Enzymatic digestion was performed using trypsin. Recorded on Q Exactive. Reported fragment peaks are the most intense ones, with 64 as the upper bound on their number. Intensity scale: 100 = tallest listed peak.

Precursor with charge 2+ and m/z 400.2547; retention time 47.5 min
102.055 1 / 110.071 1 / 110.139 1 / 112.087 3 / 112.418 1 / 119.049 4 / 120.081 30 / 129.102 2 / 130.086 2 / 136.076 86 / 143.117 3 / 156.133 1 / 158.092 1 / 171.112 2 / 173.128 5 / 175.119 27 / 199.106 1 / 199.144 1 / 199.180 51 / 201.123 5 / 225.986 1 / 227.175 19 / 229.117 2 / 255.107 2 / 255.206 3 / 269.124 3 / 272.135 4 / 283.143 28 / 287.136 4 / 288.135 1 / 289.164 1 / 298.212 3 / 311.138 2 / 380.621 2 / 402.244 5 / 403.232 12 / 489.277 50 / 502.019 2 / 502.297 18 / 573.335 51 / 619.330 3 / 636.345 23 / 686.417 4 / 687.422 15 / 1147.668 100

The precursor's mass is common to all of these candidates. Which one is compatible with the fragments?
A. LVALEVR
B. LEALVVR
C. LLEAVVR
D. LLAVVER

The answer is D. Matched b and y ions: 3 for A, 2 for B, 4 for C and 7 for D.

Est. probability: 99%
Assignments: [(175.119, "y1"), (403.232, "y3"), (502.297, "y4"), (573.335, "y5"), (686.417, "y6"), (227.175, "b2"), (298.212, "b3"), (158.092, "y1-NH3"), (287.136, "y2-NH3"), (199.180, "a2"), (102.055, "imm. E"), (112.087, "imm. R-NH3")]